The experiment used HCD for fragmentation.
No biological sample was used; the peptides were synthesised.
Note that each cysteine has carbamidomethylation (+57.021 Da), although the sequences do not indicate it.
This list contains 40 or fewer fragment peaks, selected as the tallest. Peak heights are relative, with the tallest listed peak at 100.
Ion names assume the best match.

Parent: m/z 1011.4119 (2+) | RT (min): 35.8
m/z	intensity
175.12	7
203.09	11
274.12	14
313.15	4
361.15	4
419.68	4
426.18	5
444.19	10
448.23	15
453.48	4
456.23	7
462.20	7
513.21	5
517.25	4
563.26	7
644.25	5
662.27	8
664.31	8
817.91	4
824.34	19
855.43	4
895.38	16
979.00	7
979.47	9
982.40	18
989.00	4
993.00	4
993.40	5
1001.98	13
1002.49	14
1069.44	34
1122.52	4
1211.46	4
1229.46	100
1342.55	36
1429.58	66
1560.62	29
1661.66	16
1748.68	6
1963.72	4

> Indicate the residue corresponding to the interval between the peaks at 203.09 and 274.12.
For a gap of 71.03, the match is alanine (A), with residue mass 71.04.

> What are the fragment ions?
ion	m/z
y1 +R	175.12
y3 +SW	448.23
y4 +D	563.26
y5 +T	664.31
y6 +C	824.34
y7 +A	895.38
y8 +S	982.40
y9 +S	1069.44
y10 +C	1229.46
y11 +I	1342.55
y12 +S	1429.58
y13 +M	1560.62
y14 +T	1661.66
y15 +S	1748.68
b2 +MA	203.09
b3 +A	274.12
b4 +S	361.15
b5 +T	462.20
y10-H2O	1211.46
b5-H2O	444.19
b7-H2O	662.27

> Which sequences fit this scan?
MAASTMSICSSACTDSWR
Conf.: 0.99

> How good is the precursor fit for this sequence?
Theoretical m/z = 1011.4128, thus error = -0.9 ppm.

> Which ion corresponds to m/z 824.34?
m/z 824.34 is due to y6, that is, the last 6 residues (CTDSWR), charge 1+.